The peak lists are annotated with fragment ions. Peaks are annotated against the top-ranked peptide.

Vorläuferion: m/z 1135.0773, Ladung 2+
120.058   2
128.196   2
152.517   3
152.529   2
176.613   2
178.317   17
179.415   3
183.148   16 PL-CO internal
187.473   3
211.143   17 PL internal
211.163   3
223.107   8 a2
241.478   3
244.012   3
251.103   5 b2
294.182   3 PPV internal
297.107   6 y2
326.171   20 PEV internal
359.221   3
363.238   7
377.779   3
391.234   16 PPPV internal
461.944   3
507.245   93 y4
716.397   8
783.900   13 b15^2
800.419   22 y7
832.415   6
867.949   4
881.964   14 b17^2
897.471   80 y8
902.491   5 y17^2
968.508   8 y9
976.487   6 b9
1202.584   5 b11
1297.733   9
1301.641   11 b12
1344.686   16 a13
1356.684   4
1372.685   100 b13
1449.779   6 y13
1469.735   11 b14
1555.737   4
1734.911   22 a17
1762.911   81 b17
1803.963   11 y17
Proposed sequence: SYSQPSAVRPEVAPPPVPLDY
ID confidence: very high, 99%
PTMs: none
Chemical formula: C104H157N25O32
Calculated mass: 2268.1426 Da
Mass error: -1.1 ppm
Measured neutral mass: 2268.140 Da
Termini: one end was not made by the enzyme
Residues the ladder does not order: S1-Y2, S3-Q4, P5-V8, P10-E11, P16-V17, P18-L19, D20-Y21

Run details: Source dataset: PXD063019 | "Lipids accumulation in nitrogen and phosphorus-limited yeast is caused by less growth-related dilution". The study's record names Yarrowia lipolytica and Rhodotorula toruloides. Recorded for this sample: strain: IFO0880; material: cells; method: label-free data-dependent acquisition, Orbitrap Fusion Lumos. Enzyme used for proteolysis: trypsin. MS/MS fragmentation: HCD.